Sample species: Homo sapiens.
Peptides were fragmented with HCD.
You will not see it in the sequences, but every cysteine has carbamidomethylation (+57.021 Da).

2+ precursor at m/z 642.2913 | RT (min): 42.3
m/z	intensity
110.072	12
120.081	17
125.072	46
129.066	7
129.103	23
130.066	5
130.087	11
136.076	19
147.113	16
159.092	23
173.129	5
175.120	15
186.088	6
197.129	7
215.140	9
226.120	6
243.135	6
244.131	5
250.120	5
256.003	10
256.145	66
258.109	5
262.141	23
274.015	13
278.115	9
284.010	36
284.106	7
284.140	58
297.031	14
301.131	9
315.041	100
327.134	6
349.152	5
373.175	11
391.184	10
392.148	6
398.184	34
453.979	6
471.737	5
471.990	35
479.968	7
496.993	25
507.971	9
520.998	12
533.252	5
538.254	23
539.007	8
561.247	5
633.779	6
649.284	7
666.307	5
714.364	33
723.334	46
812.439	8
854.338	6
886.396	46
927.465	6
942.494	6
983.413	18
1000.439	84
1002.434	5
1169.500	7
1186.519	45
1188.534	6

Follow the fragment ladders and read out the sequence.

Precursor neutral mass is 1282.568 Da (m/z 642.2913, charge state 2+).

y ladder, read from the C-terminal end, beginning with water plus a proton (19.018):
y1 147.113: +128.095 = K
y2 262.141: +115.028 = D
y3 391.184: +129.043 = E
y4 538.254: +147.070 = F
y5 666.307: +128.053 = Q
y6 723.334: +57.027 = G
y7 886.396: +163.062 = Y
y8 1000.439: +114.043 = N
y9 1186.519: +186.080 = W
Step from the final y ion to the whole peptide (MH+): 97.06 = P

Start at 1.007 (a proton) and follow the b series from the N-terminus:
b2 284.140: +283.133 = a gap (could be P + W, in either order)
b3 398.184: +114.044 = N
b4 561.247: +163.063 = Y

Match: PWNYGQFEDK, calculated mass 1282.562 Da.

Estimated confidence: confident, 99%
Peak annotations: 147.11 is y(1) +K, 262.14 is y(2) +D, 391.18 is y(3) +E, 538.25 is y(4) +F, 666.31 is y(5) +Q, 723.33 is y(6) +G, 886.40 is y(7) +Y, 1000.44 is y(8) +N, 1186.52 is y(9) +W, 284.14 is b(2) +PW, 398.18 is b(3) +N, 561.25 is b(4) +Y, 129.10 is y(1)-H2O, 130.09 is y(1)-NH3, 244.13 is y(2)-H2O, 373.18 is y(3)-H2O, 649.28 is y(5)-NH3, 983.41 is y(8)-NH3, 1169.50 is y(9)-NH3, 256.15 is a(2), 533.25 is a(4), 633.78 is parent-NH3^2+, 186.09 is int. GQ, 250.12 is int. NY-CO, 278.12 is int. NY, 301.13 is int. WN, 349.15 is int. YGQ, 392.15 is int. FED, 120.08 is imm F, 136.08 is imm Y, 159.09 is imm W